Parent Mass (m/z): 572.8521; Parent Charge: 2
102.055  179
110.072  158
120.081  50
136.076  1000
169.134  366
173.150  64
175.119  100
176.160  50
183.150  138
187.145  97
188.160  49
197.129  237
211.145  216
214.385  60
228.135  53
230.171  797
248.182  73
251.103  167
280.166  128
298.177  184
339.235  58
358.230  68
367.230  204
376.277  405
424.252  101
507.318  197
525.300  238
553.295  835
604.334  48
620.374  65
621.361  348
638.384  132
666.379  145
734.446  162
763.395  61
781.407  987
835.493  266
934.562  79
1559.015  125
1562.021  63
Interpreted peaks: y1 +K[TMT6plex] (376.277); y2 +M (507.318); y3 +N (621.361); y4 +L (734.446); y5 +T (835.493); y6 +V (934.562); b2 +IP (211.145); b6 (638.384); y3-NH3 (604.334); b6-H2O (620.374); a2 (183.150); int. PVT-H2O (280.166); int. PVT (298.177); whole tag (230.171)
Suggested sequence: IPVTLNMK[TMT6plex] 99%
Mods: a TMT 6/10/11-plex tag on K8
Elemental formula: C49[13C]4H94N11[15N]O13S
Precursor error: +0.7 ppm
Explained intensity: 36%
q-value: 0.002
Protein match: Acyl-protein thioesterase 2 (LYPLA2, O95372)
Location: 62-69
Taxon: Homo sapiens
Neutral mass: 1143.690 Da
Residues the ladder does not order: I1-P2

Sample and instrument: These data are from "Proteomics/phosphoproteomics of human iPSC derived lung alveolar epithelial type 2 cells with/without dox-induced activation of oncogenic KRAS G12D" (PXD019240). Biological source: Homo sapiens. Experimental condition: strain: iPSC line with NKX2-1 GFP and SFTPC tdTomato reporters; material: iPSC-derived alveolar epithelial type 2 cells; genotype: doxycycline-inducible KRAS G12D in AAVS1; extract: whole proteome; tmt mix: doxycycline vs vehicle. Proteolysis was carried out with trypsin. The mass spectrometer was Q Exactive HF-X. These are deconvoluted peaks, so an ion of higher charge, the precursor included, can appear at its 1+ m/z.